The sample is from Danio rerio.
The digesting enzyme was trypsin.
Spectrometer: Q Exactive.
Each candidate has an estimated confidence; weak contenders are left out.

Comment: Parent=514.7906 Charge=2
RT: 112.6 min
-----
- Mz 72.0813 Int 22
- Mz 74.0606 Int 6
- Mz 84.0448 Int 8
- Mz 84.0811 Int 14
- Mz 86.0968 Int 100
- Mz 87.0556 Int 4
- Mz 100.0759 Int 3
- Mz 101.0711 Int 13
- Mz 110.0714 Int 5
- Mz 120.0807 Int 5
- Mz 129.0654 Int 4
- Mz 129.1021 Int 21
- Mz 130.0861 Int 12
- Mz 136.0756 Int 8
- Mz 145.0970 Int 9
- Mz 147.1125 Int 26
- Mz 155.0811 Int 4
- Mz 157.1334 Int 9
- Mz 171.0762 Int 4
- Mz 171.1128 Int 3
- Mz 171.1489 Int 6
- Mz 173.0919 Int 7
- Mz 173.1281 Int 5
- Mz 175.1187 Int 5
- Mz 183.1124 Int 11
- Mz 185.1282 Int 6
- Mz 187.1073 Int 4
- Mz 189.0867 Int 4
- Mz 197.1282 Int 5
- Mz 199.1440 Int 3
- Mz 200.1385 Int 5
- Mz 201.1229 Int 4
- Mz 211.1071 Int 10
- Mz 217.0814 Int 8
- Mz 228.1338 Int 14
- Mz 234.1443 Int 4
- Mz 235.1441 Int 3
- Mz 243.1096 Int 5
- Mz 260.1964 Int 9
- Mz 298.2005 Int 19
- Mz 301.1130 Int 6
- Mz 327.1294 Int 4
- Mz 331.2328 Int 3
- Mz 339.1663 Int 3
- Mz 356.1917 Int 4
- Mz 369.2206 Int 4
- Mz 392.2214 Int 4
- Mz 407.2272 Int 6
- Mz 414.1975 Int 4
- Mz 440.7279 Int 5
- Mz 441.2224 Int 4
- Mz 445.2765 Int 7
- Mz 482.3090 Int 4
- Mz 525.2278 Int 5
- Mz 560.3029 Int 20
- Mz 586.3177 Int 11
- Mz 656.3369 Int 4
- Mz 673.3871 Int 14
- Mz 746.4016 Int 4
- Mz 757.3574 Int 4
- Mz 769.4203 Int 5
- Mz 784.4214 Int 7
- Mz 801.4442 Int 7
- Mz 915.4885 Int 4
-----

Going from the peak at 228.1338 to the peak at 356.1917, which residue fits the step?
The difference is 128.0579, which corresponds to glutamine (Q), residue mass 128.0586.

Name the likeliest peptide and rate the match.
LNQIDNALK (confident)

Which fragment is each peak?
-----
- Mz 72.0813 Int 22 [n/a]
- Mz 74.0606 Int 6 [n/a]
- Mz 84.0448 Int 8 [immonium Q-NH3]
- Mz 84.0811 Int 14 [immonium K-NH3]
- Mz 86.0968 Int 100 [immonium L/I]
- Mz 87.0556 Int 4 [immonium N]
- Mz 100.0759 Int 3 [n/a]
- Mz 101.0711 Int 13 [immonium Q]
- Mz 110.0714 Int 5 [n/a]
- Mz 120.0807 Int 5 [n/a]
- Mz 129.0654 Int 4 [n/a]
- Mz 129.1021 Int 21 [y1-H2O]
- Mz 130.0861 Int 12 [y1-NH3]
- Mz 136.0756 Int 8 [n/a]
- Mz 145.0970 Int 9 [n/a]
- Mz 147.1125 Int 26 [y1]
- Mz 155.0811 Int 4 [n/a]
- Mz 157.1334 Int 9 [internal AL-CO]
- Mz 171.0762 Int 4 [n/a]
- Mz 171.1128 Int 3 [n/a]
- Mz 171.1489 Int 6 [n/a]
- Mz 173.0919 Int 7 [n/a]
- Mz 173.1281 Int 5 [n/a]
- Mz 175.1187 Int 5 [n/a]
- Mz 183.1124 Int 11 [n/a]
- Mz 185.1282 Int 6 [internal AL]
- Mz 187.1073 Int 4 [n/a]
- Mz 189.0867 Int 4 [n/a]
- Mz 197.1282 Int 5 [n/a]
- Mz 199.1440 Int 3 [n/a]
- Mz 200.1385 Int 5 [a2]
- Mz 201.1229 Int 4 [n/a]
- Mz 211.1071 Int 10 [b2-NH3]
- Mz 217.0814 Int 8 [n/a]
- Mz 228.1338 Int 14 [b2]
- Mz 234.1443 Int 4 [n/a]
- Mz 235.1441 Int 3 [n/a]
- Mz 243.1096 Int 5 [internal NQ]
- Mz 260.1964 Int 9 [y2]
- Mz 298.2005 Int 19 [n/a]
- Mz 301.1130 Int 6 [internal DNA]
- Mz 327.1294 Int 4 [n/a]
- Mz 331.2328 Int 3 [y3]
- Mz 339.1663 Int 3 [b3-NH3]
- Mz 356.1917 Int 4 [b3]
- Mz 369.2206 Int 4 [n/a]
- Mz 392.2214 Int 4 [y7-H2O++]
- Mz 407.2272 Int 6 [n/a]
- Mz 414.1975 Int 4 [internal IDNA]
- Mz 440.7279 Int 5 [n/a]
- Mz 441.2224 Int 4 [n/a]
- Mz 445.2765 Int 7 [y4]
- Mz 482.3090 Int 4 [n/a]
- Mz 525.2278 Int 5 [n/a]
- Mz 560.3029 Int 20 [y5]
- Mz 586.3177 Int 11 [n/a]
- Mz 656.3369 Int 4 [n/a]
- Mz 673.3871 Int 14 [y6]
- Mz 746.4016 Int 4 [n/a]
- Mz 757.3574 Int 4 [n/a]
- Mz 769.4203 Int 5 [n/a]
- Mz 784.4214 Int 7 [y7-NH3]
- Mz 801.4442 Int 7 [y7]
- Mz 915.4885 Int 4 [y8]
-----

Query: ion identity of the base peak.
m/z 86.0968 is identified as immonium L/I, representing the immonium ion of leucine or isoleucine.